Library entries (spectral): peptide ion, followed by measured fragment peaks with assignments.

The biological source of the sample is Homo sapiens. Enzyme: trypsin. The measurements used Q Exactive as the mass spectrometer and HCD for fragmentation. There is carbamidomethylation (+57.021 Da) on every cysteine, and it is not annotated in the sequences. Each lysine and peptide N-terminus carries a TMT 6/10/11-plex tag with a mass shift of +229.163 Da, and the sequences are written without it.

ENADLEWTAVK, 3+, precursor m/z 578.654
120.081	98
132.081	83
136.076	56
145.097	45 <internal TA-CO>
149.045	39
158.092	38
159.092	652 <imm. W>
167.056	125
173.092	43 <internal TA>
175.119	146
176.160	43
186.153	36
187.087	44
188.160	41
196.145	36
197.129	70
199.108	53
214.155	34
227.103	93
230.170	672 <whole tag>
239.095	33
241.082	42
243.134	34 <internal LE>
248.181	668
253.097	39
270.124	35
315.260	71
331.218	47 <a1>
341.145	139
343.255	223
355.070	36
359.028	41
359.213	100 <b1>
365.240	38
375.272	35
376.276	732 <y1>
412.276	41
418.995	58
472.186	55
473.257	122 <b2>
473.329	39
475.004	38
475.344	578 <y2>
503.286	121
544.296	84 <b3>
546.382	426 <y3>
604.334	81
632.329	161
647.430	289 <y4>
658.318	38
659.321	1000 <b4>
733.374	100
744.410	55 <a5>
761.370	150
772.405	331 <b5>
791.885	37
793.945	34
798.422	60
832.406	46
833.508	60 <y5>
873.452	108 <a6>
901.447	416 <b6>
1041.506	142
1059.522	36
How sure: very high

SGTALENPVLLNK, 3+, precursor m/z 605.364
120.081	74
136.076	38
169.133	356 <internal PV-CO>
173.149	32
175.119	26
186.153	26
188.160	38
197.128	134 <internal PV>
199.181	34
226.083	130 <internal EN-H2O>
230.170	823 <whole tag>
244.093	92 <internal EN>
248.180	136
277.118	36
294.145	39
310.213	31 <internal PVL>
313.243	31
317.201	33 <b1>
344.213	146
357.177	27 <internal LEN>
374.223	36 <b2>
376.276	569 <y1>
394.722	85
415.287	75
443.280	127
447.276	42 <a3>
451.742	25
457.263	25 <b3-H2O>
473.292	155 <y2-NH3>
473.329	331
475.271	210 <b3>
490.319	819 <y2>
500.268	38
500.770	39
518.313	115 <a4>
527.290	27
527.794	87
546.309	859 <b4>
586.379	33 <y3-NH3>
590.350	113
603.404	621 <y3>
613.386	33
620.394	29
631.398	111 <a5>
649.351	25
659.393	612 <b5>
709.425	24
716.487	759 <y4>
737.415	73
746.883	24
760.442	73 <a6>
788.436	732 <b6>
805.471	23
815.553	30 <y5>
857.458	89
874.483	80 <a7>
885.456	76 <b7-NH3>
902.478	1000 <b7>
912.605	33 <y6>
1053.603	39
1098.593	27 <b9>
1109.679	24
1157.761	26
1767.461	26
How sure: very high